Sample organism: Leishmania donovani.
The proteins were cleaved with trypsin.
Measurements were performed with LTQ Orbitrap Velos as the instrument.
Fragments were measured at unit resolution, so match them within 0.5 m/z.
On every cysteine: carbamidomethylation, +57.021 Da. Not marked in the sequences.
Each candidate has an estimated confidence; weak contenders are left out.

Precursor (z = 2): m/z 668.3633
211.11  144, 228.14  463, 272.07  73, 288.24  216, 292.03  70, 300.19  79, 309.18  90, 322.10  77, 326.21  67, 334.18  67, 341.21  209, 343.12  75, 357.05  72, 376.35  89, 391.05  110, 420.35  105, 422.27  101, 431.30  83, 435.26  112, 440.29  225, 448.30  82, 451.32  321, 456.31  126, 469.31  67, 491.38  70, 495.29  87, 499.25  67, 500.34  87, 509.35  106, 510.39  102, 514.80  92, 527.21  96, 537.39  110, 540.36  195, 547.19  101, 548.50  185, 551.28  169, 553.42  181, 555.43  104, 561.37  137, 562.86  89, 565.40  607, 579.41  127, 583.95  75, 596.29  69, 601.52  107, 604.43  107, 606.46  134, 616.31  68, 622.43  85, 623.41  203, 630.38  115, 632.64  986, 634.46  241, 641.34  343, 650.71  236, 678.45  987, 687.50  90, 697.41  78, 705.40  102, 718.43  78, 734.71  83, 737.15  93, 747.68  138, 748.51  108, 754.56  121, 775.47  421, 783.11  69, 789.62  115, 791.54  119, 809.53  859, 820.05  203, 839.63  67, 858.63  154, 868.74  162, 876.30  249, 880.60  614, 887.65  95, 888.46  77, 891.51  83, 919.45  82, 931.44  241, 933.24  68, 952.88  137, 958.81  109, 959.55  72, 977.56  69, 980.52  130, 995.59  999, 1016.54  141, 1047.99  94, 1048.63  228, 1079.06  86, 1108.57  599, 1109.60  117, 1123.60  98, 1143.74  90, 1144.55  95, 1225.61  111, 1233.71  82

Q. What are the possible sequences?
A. LNIDAMLNYLR (high)

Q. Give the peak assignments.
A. 211.11 -> b(2)-NH3, 228.14 -> b(2), 288.24 -> y(2), 341.21 -> b(3), 451.32 -> y(3), 456.31 -> b(4), 499.25 -> a(5), 509.35 -> b(5)-H2O, 565.40 -> y(4), 641.34 -> b(6)-NH3, 678.45 -> y(5), 809.53 -> y(6), 880.60 -> y(7), 977.56 -> y(8)-H2O, 995.59 -> y(8), 1048.63 -> b(9), 1108.57 -> y(9), 1109.60 -> y(9) isotope

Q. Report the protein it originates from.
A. Aminotransferase class I and II family protein (CGC20_11650, A0A3S7WY33), residues 189 to 199; number of other genes with the same peptide: 1.

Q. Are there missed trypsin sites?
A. The peptide contains none.